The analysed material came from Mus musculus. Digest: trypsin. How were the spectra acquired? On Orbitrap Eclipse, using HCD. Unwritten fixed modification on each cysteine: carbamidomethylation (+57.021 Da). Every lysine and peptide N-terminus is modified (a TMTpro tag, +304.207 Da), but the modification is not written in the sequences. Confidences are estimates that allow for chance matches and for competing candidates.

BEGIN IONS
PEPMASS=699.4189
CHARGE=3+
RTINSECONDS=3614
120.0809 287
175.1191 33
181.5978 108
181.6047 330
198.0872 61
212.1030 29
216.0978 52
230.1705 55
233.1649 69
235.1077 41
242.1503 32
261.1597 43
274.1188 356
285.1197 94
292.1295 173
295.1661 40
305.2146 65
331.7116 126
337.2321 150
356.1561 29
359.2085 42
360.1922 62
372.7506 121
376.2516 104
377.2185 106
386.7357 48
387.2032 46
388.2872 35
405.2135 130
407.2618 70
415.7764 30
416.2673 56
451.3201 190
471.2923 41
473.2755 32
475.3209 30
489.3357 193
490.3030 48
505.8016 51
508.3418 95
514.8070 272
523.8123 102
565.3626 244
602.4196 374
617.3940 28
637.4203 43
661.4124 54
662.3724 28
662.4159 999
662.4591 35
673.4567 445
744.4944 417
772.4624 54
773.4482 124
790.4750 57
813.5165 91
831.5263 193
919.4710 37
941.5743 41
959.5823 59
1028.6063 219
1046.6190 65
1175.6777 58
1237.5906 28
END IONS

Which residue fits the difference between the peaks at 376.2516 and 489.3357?
Gap 113.0841: leucine or isoleucine (L/I), residue mass 113.0841.

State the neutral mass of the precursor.
Using (m/z − 1.00728) × 3, the mass is 2095.235 Da.

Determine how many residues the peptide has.
15 residues.

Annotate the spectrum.
451.3201 y1 +K; 508.3418 y2 +G; 565.3626 y3 +G; 662.4159 y4 +P; 331.7116 y4++; 790.4750 y5 +Q; 376.2516 b1 +A; 489.3357 b2 +L; 602.4196 b3 +I; 673.4567 b4 +A; 744.4944 b5 +A; 831.5263 b6 +S; 959.5823 b7 +Q; 1046.6190 b8 +S; 773.4482 y5-NH3; 813.5165 b6-H2O; 941.5743 b7-H2O; 1028.6063 b8-H2O; 1175.6777 b9-H2O; 198.0872 internal-SQ-H2O; 212.1030 internal-PGG; 216.0978 internal-SQ; 233.1649 internal-FL-CO; 235.1077 internal-SF; 242.1503 internal-LQ; 261.1597 internal-FL; 120.0809 imm. F; 305.2146 tag ion

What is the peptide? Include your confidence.
ALIAASQSFLQPGGK (secure, 99%)

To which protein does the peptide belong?
Talin-1 (Tln1, P26039), residues 985 to 999.